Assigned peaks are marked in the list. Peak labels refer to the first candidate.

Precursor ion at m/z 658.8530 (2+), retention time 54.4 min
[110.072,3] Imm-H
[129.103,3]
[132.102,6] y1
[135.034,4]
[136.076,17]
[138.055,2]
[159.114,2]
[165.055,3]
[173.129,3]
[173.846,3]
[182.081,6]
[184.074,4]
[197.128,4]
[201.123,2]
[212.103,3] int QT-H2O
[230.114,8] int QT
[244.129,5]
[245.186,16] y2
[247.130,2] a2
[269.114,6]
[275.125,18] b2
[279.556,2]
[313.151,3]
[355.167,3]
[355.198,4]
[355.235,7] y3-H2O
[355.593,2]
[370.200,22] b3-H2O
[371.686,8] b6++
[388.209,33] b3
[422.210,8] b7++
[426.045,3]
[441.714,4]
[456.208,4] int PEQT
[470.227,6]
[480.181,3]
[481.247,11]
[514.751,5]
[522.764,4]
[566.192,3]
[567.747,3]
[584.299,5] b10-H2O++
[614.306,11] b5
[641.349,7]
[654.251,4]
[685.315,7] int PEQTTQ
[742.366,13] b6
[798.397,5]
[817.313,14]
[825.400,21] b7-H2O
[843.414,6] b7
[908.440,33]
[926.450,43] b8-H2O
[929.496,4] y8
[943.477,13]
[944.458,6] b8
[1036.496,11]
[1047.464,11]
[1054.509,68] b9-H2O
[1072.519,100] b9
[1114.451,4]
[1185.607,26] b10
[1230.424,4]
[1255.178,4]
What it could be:
#1 HHIPEQTTQLL: 0.99
Modified residues: none
Chemical formula: C58H93N17O18
Calculated mass: 1315.6884 Da
Precursor error: +2.3 ppm
Organism: Homo sapiens
Observed mass: 1315.691 Da

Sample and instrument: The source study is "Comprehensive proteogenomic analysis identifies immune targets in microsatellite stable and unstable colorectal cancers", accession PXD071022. Organism(s): Homo sapiens. Undigested sample; no protease applied. The mass spectrometer used for acquisition was Orbitrap Ascend.